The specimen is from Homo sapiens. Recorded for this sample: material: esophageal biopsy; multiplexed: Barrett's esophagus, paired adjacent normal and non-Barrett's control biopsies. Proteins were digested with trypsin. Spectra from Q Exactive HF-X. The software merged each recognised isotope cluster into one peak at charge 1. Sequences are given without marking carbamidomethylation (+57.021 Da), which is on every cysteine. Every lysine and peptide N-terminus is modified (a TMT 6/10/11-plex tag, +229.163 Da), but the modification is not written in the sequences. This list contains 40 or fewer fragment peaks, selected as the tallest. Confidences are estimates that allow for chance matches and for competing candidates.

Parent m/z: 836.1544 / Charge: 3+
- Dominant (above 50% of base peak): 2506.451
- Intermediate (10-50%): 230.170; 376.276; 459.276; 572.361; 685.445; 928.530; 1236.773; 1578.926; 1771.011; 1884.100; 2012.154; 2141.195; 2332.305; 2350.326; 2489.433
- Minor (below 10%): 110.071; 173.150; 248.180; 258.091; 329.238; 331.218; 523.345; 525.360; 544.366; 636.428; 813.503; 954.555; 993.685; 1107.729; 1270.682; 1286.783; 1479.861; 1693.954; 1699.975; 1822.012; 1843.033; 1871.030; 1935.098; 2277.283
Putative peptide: TQLLQDVQDENKLFK
Chance of being right: 0.99
Molecular formula: C104[13C]12H191N24[15N]3O33; Monoisotopic mass: 2505.4411 Da; Precursor mass error: +0.1 ppm; Cleavages seen: 13 of 14; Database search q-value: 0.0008; Protein's organism: Homo sapiens; Observed mass: 2505.441 Da; Order taken from the database: Q8-D9
Interpreted peaks: whole tag 230.170, b1 331.218, y1 376.276, b2 459.276, y2 523.345, a3 544.366, b3 572.361, y3 636.428, b4 685.445, b5 813.503, b6 928.530, y4 993.685, y5 1107.729, y6 1236.773, b9 1270.682, y8 1479.861, y9 1578.926, y10 1693.954, y11 1822.012, a12 1843.033, b12 1871.030, y12 1935.098, parent 2506.451